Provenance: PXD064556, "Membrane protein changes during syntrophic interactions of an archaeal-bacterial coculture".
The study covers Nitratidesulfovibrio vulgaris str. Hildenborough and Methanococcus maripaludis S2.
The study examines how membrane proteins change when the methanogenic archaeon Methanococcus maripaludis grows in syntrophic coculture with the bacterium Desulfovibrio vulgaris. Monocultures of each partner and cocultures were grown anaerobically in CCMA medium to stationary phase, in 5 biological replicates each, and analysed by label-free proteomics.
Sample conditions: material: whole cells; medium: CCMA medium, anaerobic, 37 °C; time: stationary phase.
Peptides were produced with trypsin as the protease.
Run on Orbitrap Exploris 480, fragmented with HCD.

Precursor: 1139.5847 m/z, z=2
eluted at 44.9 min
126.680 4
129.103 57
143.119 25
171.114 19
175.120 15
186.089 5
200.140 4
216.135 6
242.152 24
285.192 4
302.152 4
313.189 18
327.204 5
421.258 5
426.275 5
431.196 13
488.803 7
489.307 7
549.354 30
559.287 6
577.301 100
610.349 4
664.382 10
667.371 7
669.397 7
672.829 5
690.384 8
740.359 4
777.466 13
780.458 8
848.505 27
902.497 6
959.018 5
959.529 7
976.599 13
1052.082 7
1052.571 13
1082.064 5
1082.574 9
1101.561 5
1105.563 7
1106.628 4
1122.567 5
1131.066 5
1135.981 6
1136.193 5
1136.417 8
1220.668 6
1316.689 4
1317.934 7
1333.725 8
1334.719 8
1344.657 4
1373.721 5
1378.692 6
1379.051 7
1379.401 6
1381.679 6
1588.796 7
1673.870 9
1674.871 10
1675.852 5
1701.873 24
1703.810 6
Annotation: 577.30 [y_5] | 690.38 [y_6] | 1082.06 [y_19^2] | 740.36 [b_6] | 1101.56 [b_9] | 1344.66 [b_12] | 672.83 [b_12^2] | 1588.80 [b_14] | 1701.87 [b_15] | 129.10 [y_1-H2O] | 559.29 [y_5-H2O] | 1373.72 [y_13-H2O] | 1673.87 [a_15] | 1131.07 [precursor-NH3^2] | 302.15 [internal PGF] | 431.20 [internal EGML] | 1082.57 [y_19^2 iso1] | 1674.87 [a_15 iso1]
Best hit: DREPLEFTLGEGMLIPGFEK - very likely, 90%
Mods: none | Molecular formula: C103H160N24O32S | Calculated monoisotopic mass: 2277.1351 Da | Mass error: +8.7 ppm | Matched intensity: 40% | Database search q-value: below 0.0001 | Source protein: Peptidyl-prolyl cis-trans isomerase (DVU_2569, Q728N4) | Location: 28-47 | Taxon: Nitratidesulfovibrio vulgaris